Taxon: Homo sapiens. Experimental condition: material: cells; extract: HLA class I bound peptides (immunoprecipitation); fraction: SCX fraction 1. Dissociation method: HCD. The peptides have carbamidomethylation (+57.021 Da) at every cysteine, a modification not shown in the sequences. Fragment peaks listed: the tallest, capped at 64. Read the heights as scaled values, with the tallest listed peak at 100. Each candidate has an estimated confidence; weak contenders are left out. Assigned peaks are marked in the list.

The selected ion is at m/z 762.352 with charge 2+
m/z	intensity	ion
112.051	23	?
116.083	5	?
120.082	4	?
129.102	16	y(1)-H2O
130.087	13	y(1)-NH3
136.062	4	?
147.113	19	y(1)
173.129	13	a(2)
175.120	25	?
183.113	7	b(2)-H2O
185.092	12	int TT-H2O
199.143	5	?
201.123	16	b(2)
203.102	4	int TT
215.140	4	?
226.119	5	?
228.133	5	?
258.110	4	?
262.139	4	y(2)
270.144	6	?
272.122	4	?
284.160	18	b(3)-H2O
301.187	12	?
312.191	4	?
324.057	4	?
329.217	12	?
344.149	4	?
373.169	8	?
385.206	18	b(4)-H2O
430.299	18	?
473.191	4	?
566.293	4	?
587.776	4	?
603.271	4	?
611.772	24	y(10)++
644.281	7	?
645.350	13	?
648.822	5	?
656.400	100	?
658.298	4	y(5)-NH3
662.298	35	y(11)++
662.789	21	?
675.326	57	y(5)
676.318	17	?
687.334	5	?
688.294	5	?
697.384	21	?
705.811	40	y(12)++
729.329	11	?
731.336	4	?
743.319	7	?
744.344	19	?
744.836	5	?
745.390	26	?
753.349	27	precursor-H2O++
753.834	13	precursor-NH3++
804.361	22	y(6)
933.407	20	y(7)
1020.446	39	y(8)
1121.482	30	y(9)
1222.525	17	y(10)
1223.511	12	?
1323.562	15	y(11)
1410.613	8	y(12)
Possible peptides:
  ISTTTSEEPCRDK [confident, 99%]
Mods: only the fixed ones | Calculated mass: 1522.6933 Da | Intensity explained: 52% | Cleavages seen: 10 of 12 | From protein: T-box transcription factor TBX3 (TBX3, O15119) | Organism: Homo sapiens | Observed mass: 1522.689 Da